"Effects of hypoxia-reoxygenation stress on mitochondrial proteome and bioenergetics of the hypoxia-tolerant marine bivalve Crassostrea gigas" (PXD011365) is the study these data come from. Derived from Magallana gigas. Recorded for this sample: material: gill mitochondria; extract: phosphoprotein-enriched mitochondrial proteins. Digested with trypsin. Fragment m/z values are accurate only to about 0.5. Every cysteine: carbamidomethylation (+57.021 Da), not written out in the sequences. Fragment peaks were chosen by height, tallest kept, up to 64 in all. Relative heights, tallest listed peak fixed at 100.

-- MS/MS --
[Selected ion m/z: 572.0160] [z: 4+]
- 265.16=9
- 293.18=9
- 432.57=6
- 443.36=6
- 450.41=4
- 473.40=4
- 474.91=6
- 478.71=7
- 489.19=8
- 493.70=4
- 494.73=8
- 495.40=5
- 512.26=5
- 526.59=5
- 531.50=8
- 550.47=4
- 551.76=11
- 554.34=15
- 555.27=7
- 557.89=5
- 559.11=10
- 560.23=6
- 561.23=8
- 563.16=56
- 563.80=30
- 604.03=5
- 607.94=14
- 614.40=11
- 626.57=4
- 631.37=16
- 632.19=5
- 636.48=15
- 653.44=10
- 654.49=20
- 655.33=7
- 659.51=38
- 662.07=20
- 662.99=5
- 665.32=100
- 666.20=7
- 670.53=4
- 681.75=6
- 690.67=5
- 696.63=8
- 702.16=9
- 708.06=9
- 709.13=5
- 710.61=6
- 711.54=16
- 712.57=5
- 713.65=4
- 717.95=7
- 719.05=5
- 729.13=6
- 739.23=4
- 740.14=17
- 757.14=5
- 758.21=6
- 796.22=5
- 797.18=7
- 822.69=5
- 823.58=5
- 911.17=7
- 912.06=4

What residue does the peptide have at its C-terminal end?
K (lysine).

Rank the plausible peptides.
YETANNNGVAHFLEHM(ox)FFK, 0.99

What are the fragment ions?
a_2 265.16, b_2 293.18, y_14-H2O 3+ 563.80, y_15 3+ 607.94, y_16 3+ 631.37, y_10 2+ 662.07, y_17 3+ or a_6 665.32, y_11 2+ 711.54, y_12 2+ 740.14

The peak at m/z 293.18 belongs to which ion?
That peak, m/z 293.18, is b_2: the first 2 residues (YE), charge 1+.

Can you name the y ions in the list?
y10, y11, y12, y15 and y16.